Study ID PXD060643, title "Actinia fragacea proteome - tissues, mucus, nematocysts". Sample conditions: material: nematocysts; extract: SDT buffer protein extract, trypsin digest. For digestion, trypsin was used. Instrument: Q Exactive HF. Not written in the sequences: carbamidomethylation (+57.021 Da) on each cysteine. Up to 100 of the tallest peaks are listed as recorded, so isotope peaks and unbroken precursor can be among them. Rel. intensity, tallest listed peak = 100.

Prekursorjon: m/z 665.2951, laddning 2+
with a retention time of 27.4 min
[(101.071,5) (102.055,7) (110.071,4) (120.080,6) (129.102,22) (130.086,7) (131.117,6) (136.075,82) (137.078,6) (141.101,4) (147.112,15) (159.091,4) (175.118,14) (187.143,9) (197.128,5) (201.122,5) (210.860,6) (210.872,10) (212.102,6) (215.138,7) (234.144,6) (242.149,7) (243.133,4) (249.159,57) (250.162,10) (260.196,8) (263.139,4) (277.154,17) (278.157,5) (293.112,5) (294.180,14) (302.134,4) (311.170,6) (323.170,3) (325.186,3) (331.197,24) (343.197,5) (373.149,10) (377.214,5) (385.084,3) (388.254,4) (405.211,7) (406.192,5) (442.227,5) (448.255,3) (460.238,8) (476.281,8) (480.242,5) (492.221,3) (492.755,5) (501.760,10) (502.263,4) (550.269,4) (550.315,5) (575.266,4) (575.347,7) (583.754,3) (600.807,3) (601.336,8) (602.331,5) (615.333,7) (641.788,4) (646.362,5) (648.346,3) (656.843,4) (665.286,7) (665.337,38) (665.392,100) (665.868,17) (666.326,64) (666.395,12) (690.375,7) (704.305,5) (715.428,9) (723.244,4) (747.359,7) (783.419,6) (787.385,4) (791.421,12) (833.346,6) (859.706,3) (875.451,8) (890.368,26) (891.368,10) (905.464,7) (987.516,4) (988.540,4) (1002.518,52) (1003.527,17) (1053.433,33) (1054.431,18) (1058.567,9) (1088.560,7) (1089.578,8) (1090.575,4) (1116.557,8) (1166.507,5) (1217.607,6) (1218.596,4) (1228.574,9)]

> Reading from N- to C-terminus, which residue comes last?
Lysine (K).

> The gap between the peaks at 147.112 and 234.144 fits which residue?
Delta = 87.032; match: serine (S) (residue mass 87.032).

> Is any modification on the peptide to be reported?
Modifications to report: none.

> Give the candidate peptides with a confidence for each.
YLYGEEDEPSK
Certainty: 0.99

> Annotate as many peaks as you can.
immonium Y at 136.075, a2 at 249.159, y9 at 1053.433, y8 at 890.368, y3 at 331.197, y1-H2O at 129.102, y9 isotope at 1054.431, b2 at 277.154, y1 at 147.112, y8 isotope at 891.368, a2 isotope at 250.162, y4 at 460.238, immonium E at 102.055, y1-NH3 at 130.086, immonium Y isotope at 137.078, y7 at 833.346, y2 at 234.144, y10 at 1166.507, y6 at 704.305, b2 isotope at 278.157, y4-H2O at 442.227, y5 at 575.266, y10^2 at 583.754

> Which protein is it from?
17S U2 SnRNP complex component HTATSF1 (LOC116304479, A0A6P8IT25, Actinia tenebrosa), residues 374 to 384.

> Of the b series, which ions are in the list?
b2.